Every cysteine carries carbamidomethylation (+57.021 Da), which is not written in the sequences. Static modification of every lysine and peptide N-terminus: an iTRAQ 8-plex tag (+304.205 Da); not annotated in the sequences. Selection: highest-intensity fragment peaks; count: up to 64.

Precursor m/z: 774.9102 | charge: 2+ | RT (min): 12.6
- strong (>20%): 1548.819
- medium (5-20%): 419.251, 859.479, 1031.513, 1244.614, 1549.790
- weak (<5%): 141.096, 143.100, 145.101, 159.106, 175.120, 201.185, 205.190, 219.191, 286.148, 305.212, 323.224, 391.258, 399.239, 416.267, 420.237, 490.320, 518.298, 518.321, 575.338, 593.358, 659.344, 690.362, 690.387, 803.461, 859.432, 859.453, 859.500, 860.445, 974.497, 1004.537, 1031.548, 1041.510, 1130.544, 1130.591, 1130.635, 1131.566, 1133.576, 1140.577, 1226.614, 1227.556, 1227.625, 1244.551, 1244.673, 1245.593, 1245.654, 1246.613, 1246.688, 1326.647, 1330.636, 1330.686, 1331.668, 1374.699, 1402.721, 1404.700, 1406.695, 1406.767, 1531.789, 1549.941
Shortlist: {"NVGDLSGGELQR": "99%"}
Mods: only the fixed ones | Intensity explained: 24% | Backbone bonds with an ion: 9 of 11 | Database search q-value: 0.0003 | Source protein: ABC transporter E family member (Ahy_Scaffold1g107279, A0A444WV33) | Residues: 213-224 | Taxon: Arachis hypogaea | Neutral mass: 1547.806 Da | Order taken from the database: L10-Q11
Peak assignments:
175.120,y1
286.148,y2-NH3
305.212,cleaved tag
391.258,a1
399.239,y3-NH3
416.267,y3
419.251,b1
490.320,a2
518.321,b2
575.338,b3
659.344,y6
690.362,b4
803.461,b5
859.453,y8
974.497,y9
1004.537,b8
1031.513,y10
1130.591,y11
1133.576,b9
1374.699,b11

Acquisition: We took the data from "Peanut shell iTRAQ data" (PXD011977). The material is from Arachis hypogaea. Digestion protease: trypsin. What were the spectra measured on? TripleTOF 5600.